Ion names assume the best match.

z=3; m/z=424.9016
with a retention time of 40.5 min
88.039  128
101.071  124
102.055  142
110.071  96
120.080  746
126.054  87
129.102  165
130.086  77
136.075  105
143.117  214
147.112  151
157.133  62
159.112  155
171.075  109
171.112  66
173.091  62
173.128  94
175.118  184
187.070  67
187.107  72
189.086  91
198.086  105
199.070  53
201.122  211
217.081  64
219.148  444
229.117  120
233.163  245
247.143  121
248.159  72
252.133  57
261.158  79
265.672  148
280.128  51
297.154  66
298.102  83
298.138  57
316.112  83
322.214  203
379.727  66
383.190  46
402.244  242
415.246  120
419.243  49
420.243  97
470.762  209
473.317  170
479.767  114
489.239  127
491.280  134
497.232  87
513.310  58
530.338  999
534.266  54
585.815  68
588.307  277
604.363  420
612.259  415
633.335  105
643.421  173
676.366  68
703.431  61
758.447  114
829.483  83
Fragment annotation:
immonium D	88.039
a1+	101.071
immonium E	102.055
y1-H2O+	129.102
y1-NH3+	130.086
y1+	147.112
b2-H2O+	198.086
b2-NH3+	199.070
y5++	265.672
b3-H2O+	297.154
internal EAD-H2O	298.102
b3-NH3+	298.138
internal EAD	316.112
y6++	322.214
y7++	379.727
y8++	415.246
y9-H2O++	470.762
y4+	473.317
y9++	479.767
b5-H2O+	497.232
y5-NH3+	513.310
y5+	530.338
b6-H2O+	612.259
y6+	643.421
y7+	758.447
y8+	829.483
What it could be: {"QSVEADIGGLRK": "high, 99%"}
Mods: none
Formula: C53H93N17O19
Precursor mass error: -0.3 ppm
Share of listed intensity explained: 44%
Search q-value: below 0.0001
Protein's organism: Sparus aurata
Precursor neutral mass: 1271.683 Da

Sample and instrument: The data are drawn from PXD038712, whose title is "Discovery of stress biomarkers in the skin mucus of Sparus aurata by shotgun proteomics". Source organism: Sparus aurata. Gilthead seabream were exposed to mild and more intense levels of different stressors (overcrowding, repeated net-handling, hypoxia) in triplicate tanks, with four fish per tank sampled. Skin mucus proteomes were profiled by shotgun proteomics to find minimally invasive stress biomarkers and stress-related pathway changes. Sample details: material: skin mucus; treatment: hypoxia. The protease here was trypsin. Instrument used: Q Exactive.